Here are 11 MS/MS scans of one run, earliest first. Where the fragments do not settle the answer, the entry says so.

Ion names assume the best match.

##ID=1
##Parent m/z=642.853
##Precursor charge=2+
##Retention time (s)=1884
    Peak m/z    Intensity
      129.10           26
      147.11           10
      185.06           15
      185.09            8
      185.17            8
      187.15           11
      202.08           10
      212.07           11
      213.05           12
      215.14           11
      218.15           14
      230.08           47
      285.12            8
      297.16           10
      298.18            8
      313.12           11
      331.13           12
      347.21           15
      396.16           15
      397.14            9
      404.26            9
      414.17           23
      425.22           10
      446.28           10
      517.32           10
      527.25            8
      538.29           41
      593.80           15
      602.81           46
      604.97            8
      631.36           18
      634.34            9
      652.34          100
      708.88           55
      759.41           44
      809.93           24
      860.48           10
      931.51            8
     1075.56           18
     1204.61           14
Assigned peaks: 147.11 [y1], 218.15 [y2], 404.26 [y4], 860.48 [y8], 297.16 [b3], 425.22 [b4], 129.10 [y1-H2O], 634.34 [parent-NH3++]
Proposed peptide: AN(-nh3)KQELVDSVAK 30%; alternatively ANKQ(-nh3)ELVDSVAK 10%

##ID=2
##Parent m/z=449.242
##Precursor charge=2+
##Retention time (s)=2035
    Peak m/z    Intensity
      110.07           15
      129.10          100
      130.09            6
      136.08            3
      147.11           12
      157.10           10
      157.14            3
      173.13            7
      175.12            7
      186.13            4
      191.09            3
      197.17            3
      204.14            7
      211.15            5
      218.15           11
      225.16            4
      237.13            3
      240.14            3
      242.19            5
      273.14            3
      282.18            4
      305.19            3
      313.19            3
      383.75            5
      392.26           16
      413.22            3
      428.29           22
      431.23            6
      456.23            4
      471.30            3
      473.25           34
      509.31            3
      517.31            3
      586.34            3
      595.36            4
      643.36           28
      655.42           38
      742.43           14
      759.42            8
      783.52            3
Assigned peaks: no ion series assigned
Proposed peptide: no peptide assigned

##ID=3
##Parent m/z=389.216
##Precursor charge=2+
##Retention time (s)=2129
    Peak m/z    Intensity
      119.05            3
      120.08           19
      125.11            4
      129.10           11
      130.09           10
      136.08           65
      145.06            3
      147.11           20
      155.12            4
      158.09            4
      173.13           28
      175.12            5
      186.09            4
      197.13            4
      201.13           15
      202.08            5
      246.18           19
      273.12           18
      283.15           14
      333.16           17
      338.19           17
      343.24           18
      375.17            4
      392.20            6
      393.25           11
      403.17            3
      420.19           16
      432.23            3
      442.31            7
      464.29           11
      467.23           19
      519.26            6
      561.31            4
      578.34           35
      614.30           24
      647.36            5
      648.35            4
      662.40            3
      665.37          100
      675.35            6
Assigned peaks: 147.11 [y1], 246.18 [y2], 343.24 [y3], 442.31 [y4], 130.09 [y1-NH3], 145.06 [a2], 136.08 [immonium Y]
Proposed peptide: N(deam)GYVPVK 95%
Modified residues: deamidation on N1
Monoisotopic mass: 776.4069 Da

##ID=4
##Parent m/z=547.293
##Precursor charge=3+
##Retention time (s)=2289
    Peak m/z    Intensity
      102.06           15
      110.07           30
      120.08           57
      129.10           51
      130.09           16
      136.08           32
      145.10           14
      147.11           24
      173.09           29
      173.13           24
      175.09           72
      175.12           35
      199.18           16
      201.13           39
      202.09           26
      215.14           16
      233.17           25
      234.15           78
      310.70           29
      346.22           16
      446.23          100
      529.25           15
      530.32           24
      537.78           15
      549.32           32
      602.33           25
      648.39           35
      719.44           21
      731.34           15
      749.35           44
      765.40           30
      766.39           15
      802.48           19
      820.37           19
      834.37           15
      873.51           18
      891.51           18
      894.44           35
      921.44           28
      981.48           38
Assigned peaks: 147.11 [y1], 234.15 [y2], 175.09 [y3++], 446.23 [y4], 749.35 [y6], 921.44 [y8], 549.32 [b5], 648.39 [b6], 719.44 [b7], 891.51 [b9], 129.10 [y1-H2O], 130.09 [y1-NH3], 731.34 [y6-H2O], 873.51 [b9-H2O], 199.18 [a2], 145.10 [int. AT-CO], 173.09 [int. AT], 110.07 [immonium H]
Proposed peptide: LLHGQVATAW(ox)TPDSK 75%

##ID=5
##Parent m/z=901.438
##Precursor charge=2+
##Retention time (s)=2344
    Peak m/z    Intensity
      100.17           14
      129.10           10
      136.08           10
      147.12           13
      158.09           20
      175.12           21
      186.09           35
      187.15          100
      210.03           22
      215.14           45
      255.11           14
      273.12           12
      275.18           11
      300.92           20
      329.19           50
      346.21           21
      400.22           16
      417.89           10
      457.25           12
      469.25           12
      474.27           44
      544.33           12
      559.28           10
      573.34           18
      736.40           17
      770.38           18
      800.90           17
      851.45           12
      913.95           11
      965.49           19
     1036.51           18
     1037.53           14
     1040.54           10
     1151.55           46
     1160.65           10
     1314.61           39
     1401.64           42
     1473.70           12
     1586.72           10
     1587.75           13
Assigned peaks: 147.12 [y1], 275.18 [y2], 346.21 [y3], 474.27 [y4], 573.34 [y5], 736.40 [y6], 851.45 [y7], 965.49 [y8], 1036.51 [y9], 1151.55 [y10], 1314.61 [y11], 1401.64 [y12], 1586.72 [y14], 215.14 [b2], 329.19 [b3], 400.22 [b4], 129.10 [y1-H2O], 457.25 [y4-NH3], 469.25 [b5-H2O], 187.15 [a2], 158.09 [int. NA-CO], 186.09 [int. NA], 255.11 [int. NAS-H2O], 273.12 [int. NAS], 136.08 [immonium Y]
Proposed peptide: TINASYDANDYVQAQK picked at isotope +1 99%
Modified residues: none
Monoisotopic mass: 1799.8326 Da

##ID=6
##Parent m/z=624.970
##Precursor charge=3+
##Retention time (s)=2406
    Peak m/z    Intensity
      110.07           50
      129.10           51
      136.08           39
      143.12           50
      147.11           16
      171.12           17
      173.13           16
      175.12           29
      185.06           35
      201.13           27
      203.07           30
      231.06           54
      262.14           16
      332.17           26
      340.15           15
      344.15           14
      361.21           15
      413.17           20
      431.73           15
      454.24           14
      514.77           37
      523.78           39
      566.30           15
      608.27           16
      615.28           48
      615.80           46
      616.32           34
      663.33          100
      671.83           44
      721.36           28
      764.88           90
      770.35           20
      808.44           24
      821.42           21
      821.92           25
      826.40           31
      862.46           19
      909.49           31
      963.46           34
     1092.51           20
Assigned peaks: 175.12 [y1], 663.33 [y5], 332.17 [y5++], 826.40 [y6], 963.46 [y7], 1092.51 [y8], 671.83 [y10++], 721.36 [y11++], 764.88 [y12++], 821.42 [y13++], 231.06 [b2], 344.15 [b3], 413.17 [b4-H2O], 203.07 [a2], 173.13 [int. LS-CO], 201.13 [int. LS], 110.07 [immonium H], 136.08 [immonium Y], 821.92 [y13++ iso1]
Proposed peptide: DDLSVIHEHYPNNYR picked at isotope +1 99%
Modified residues: none
Monoisotopic mass: 1870.8598 Da

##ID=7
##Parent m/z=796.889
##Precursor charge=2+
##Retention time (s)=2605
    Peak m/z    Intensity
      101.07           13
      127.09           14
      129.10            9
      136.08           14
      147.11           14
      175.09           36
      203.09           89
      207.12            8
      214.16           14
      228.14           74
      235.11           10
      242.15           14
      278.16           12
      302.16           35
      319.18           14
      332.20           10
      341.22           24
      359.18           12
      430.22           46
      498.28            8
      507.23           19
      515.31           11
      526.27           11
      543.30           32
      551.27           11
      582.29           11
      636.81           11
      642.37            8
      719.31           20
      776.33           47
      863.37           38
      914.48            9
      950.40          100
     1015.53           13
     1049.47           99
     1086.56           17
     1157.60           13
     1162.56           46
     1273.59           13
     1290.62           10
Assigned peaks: 147.11 [y1], 278.16 [y2], 507.23 [y4], 719.31 [y6], 776.33 [y7], 863.37 [y8], 950.40 [y9], 1049.47 [y10], 1162.56 [y11], 1290.62 [y12], 203.09 [b2], 302.16 [b3], 430.22 [b4], 543.30 [b5], 642.37 [b6], 129.10 [y1-H2O], 1273.59 [y12-NH3], 636.81 [y12-H2O++], 526.27 [b5-NH3], 175.09 [a2], 515.31 [a5], 214.16 [int. QI-CO], 228.14 [int. VQ], 242.15 [int. QI], 341.22 [int. VQI], 359.18 [int. MVQ], 101.07 [immonium Q]
Proposed peptide: AMVQIVSSGPDNDMK picked at isotope +1 99%
Modified residues: none
Monoisotopic mass: 1590.7382 Da

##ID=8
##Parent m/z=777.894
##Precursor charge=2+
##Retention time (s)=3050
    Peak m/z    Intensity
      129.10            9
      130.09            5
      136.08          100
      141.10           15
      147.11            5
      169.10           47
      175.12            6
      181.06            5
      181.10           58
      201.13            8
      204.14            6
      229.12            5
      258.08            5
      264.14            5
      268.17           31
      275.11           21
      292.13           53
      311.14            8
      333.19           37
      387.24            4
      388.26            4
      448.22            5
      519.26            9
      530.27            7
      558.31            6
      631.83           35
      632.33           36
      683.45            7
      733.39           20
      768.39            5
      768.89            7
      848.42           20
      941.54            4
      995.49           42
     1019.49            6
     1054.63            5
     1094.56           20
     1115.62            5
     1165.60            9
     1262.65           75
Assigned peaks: 175.12 [y1], 333.19 [y3], 448.22 [y4], 519.26 [y5], 733.39 [y7], 848.42 [y8], 995.49 [y9], 1094.56 [y10], 1165.60 [y11], 1262.65 [y12], 631.83 [y12++], 292.13 [b2], 275.11 [b2-NH3], 264.14 [a2], 768.39 [parent-H2O++], 141.10 [int. PA-CO], 169.10 [int. PA], 268.17 [int. PAV], 530.27 [int. PAVFD], 136.08 [immonium Y], 632.33 [y12++ iso1], 768.89 [parent-H2O++ iso1]
Proposed peptide: YQPAVFDTLADGTR picked at isotope +1 99%
Modified residues: none
Monoisotopic mass: 1552.7522 Da

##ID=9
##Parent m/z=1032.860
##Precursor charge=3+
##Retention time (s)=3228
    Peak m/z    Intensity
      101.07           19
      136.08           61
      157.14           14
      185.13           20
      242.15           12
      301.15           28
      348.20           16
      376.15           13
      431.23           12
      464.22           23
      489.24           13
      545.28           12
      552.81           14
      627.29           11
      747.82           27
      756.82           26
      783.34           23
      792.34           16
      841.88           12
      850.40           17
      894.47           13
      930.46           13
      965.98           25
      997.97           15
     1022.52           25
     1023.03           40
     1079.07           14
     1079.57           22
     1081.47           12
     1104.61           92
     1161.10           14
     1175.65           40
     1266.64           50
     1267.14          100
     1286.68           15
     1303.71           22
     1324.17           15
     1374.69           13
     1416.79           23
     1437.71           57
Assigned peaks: 930.46 [y17++], 965.98 [y18++], 1022.52 [y19++], 1079.07 [y20++], 1266.64 [y23++], 185.13 [b2], 348.20 [b3], 431.23 [b4-H2O], 545.28 [b5-H2O], 157.14 [a2], 376.15 [int. PDY], 489.24 [int. PDYI], 101.07 [immonium Q], 136.08 [immonium Y], 1023.03 [y19++ iso1], 1079.57 [y20++ iso1], 1267.14 [y23++ iso1]
Proposed peptide: ALYTNPDYILADEPTSALDSQRVDEVAK picked at isotope +2 85%
Modified residues: none
Monoisotopic mass: 3093.5142 Da

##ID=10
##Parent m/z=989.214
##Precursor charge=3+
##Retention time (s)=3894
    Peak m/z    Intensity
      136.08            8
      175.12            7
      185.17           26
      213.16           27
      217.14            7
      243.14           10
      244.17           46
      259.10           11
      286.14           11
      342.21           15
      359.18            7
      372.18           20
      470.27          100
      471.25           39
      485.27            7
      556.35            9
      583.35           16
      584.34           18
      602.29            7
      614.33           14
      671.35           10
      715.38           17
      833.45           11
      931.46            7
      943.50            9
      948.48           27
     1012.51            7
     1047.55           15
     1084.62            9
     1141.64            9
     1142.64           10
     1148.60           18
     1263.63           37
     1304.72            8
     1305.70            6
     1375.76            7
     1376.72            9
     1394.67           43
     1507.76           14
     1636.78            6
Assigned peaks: 175.12 [y1], 1084.62 [y10], 1141.64 [y11], 1304.72 [y12], 1375.76 [y13], 286.14 [b3], 1305.70 [b12], 485.27 [y9-H2O++], 136.08 [immonium Y], 1142.64 [y11 iso1]
Proposed peptide: DGLLEVLDKNHAGLIAYGPLAEGLLTDR picked at isotope +2 60%

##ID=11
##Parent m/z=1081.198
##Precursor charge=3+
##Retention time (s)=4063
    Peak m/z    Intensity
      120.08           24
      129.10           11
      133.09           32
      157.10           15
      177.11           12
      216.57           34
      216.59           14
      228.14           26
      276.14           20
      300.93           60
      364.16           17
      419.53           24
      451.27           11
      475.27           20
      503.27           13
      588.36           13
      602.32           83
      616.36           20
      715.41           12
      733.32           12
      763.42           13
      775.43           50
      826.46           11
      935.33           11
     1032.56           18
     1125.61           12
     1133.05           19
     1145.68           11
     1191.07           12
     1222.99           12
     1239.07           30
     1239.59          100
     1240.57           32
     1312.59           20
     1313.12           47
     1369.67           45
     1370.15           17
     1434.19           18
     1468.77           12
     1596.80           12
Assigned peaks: 451.27 [y3], 1125.61 [y9], 1369.67 [y11], 1468.77 [y12], 1596.80 [y13], 1133.05 [y19++], 1239.07 [y21++], 1312.59 [y22++], 157.10 [b2], 228.14 [b3], 503.27 [b6], 616.36 [b7], 763.42 [b8], 129.10 [a2], 475.27 [a6], 588.36 [a7], 276.14 [int. AFG], 120.08 [immonium F]
Proposed peptide: GVAFGALFPDSPDTMHQVN(deam)EFALLDDLYR picked at isotope +2 75%

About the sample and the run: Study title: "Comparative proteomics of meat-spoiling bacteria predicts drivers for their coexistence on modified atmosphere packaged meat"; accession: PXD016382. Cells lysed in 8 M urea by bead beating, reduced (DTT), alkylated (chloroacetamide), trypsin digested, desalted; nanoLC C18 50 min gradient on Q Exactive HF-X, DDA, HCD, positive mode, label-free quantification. The sample: material: bacterial cells; medium: meat simulation medium; time: exponential growth phase. The proteins had been digested by trypsin. How were the spectra acquired? On Q Exactive HF-X, using HCD.